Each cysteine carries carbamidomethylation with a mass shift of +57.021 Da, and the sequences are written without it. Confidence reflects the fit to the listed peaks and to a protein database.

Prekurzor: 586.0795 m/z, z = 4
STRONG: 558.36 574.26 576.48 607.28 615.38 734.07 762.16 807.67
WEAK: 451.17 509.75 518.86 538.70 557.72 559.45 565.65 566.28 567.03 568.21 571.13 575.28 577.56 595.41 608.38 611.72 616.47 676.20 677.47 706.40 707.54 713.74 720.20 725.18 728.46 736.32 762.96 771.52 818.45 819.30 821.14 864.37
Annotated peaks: 558.36 [y6], 615.38 [y7], 728.46 [y8], 677.47 [b13++], 734.07 [b14++], 807.67 [b15++], 576.48 [b16+++], 559.45 [y6 M+1], 616.47 [y7 M+1]
Possible sequences:
  AGIKDPNRPIGSFLFLGPTGVGK [0.90]
PTMs: none
Theoretical neutral mass: 2340.2954 Da
Error: -2.8 ppm
Intensity explained: 50%
Bonds covered: 5 of 22
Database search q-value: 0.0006
Species: Staphylococcus aureus
Order taken from the database: A1-F13, P18-K23

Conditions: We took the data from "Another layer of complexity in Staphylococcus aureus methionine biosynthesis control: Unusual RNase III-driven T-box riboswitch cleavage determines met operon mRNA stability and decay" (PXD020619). The analysed material came from Staphylococcus aureus subsp. aureus str. Newman. The study examines how a T-box riboswitch and RNase III/RNase J-mediated RNA decay control the methionine biosynthesis operon metICFE-mdh in Staphylococcus aureus. For proteomics, bacteria grown in chemically defined medium without methionine were given methionine and sampled over time, both for label-free protein quantification and for protein half-life determination by a SILAC-style heavy/light arginine and lysine medium switch. Experimental condition: strain: Newman; material: cells; medium: chemically defined medium without methionine; treatment: methionine addition after methionine deprivation; dose: 10 mM methionine; time: 240 min after methionine addition; method: Orbitrap Elite, label-free. The digesting enzyme was trypsin. The experiment used CID for fragmentation. Low-resolution MS/MS; allow 0.5 m/z on fragment masses.